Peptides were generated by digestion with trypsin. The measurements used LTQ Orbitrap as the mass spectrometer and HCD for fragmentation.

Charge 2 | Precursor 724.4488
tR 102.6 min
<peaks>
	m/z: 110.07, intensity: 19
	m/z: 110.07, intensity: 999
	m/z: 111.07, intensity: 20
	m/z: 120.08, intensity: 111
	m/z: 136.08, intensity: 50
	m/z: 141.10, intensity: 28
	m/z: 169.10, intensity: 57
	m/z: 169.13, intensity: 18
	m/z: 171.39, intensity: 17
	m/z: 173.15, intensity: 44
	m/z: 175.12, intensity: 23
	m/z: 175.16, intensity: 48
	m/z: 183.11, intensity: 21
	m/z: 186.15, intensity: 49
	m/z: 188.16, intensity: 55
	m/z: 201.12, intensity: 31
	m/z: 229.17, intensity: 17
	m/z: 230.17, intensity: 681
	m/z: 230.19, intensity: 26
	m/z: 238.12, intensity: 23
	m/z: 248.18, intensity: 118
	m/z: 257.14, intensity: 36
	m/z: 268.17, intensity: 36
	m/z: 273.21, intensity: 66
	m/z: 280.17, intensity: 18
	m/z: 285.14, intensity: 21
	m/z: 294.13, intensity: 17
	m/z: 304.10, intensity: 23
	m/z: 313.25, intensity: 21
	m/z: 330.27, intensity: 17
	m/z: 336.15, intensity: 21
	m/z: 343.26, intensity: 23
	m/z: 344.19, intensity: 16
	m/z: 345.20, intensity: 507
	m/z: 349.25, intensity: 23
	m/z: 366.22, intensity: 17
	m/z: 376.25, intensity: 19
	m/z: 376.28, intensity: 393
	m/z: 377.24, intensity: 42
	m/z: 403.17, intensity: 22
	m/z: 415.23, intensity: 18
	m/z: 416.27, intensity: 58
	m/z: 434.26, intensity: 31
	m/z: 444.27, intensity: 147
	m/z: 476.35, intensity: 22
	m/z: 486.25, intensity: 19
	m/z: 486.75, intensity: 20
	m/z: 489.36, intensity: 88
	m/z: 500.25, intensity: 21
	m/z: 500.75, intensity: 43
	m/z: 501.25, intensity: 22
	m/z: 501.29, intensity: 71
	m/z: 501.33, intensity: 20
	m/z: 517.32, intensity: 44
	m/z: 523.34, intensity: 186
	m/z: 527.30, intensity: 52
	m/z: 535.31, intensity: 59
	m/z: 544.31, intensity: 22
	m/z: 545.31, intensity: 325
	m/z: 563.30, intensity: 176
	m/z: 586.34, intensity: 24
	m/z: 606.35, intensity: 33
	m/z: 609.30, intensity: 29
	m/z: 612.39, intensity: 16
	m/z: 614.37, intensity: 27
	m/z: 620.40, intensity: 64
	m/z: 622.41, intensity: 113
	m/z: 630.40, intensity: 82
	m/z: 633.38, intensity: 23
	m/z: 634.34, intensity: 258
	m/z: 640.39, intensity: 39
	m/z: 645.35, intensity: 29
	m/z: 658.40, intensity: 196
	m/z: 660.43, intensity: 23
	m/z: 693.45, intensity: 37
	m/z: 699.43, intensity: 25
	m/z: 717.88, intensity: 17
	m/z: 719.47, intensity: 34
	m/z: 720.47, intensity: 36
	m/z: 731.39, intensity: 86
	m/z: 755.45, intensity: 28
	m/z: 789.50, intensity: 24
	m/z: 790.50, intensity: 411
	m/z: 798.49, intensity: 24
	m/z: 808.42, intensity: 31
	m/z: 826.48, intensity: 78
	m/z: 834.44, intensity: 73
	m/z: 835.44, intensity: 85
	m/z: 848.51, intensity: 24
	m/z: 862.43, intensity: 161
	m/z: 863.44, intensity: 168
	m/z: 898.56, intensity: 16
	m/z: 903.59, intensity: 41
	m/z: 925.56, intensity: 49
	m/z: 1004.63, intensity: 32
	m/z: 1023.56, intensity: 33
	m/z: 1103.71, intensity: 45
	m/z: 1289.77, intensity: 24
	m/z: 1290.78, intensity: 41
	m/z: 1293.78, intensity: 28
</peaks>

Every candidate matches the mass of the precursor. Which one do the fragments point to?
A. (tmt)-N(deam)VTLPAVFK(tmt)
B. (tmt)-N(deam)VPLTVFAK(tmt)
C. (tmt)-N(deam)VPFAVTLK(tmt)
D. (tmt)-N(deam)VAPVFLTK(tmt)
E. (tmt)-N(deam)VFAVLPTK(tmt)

Candidate A.

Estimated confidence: 99%
Peak labels:
imm(F): 120.08
tag ion: 230.17
internal PAV: 268.17
b1: 345.20
y1: 376.28
internal PAVF: 415.23
a2: 416.27
b2: 444.27
a3: 517.32
y2: 523.34
b3-H2O: 527.30
b3: 545.31
y3: 622.41
a4: 630.40
b4-H2O: 640.39
b4: 658.40
y4: 693.45
b5: 755.45
y5: 790.50
a6: 798.49
b6: 826.48
y6: 903.59
b7: 925.56
y7: 1004.63
y8: 1103.71